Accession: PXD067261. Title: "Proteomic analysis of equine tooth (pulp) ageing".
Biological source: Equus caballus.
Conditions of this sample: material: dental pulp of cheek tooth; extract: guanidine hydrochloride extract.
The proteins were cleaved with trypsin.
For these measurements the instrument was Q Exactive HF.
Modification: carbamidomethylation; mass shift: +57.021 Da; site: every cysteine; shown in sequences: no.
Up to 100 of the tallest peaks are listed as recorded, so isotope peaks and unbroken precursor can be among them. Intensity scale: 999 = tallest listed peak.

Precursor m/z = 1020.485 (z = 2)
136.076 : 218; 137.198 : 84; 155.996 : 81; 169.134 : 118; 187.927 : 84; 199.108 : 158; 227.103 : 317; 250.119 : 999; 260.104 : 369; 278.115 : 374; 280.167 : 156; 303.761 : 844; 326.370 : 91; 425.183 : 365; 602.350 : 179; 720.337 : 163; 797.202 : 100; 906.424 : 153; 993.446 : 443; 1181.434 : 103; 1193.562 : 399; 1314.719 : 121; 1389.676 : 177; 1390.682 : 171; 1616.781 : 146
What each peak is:
| m/z | ion |
|---|---|
| 720.337 | y6 |
| 906.424 | y7 +W |
| 993.446 | y8 +S |
| 1193.562 | y10 +TV |
| 1389.676 | y12 +PV |
| 278.115 | b2 +NY |
| 425.183 | b3 +F |
| 260.104 | b2-18 |
| 250.119 | a2 |
| 199.108 | internal PE-28 |
| 227.103 | internal PE |
| 136.076 | immonium Y |
| 1390.682 | y12 iso1 |
Candidate peptides: {"NYFPEPVTVSWNCDALK": "90%"}
Mods: only the fixed ones; Matched intensity: 67%; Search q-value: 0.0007; Measured neutral mass: 2038.955 Da; Order not shown by the fragments: N1-Y2, P4-E5, P6-V7, T8-V9, N12-K17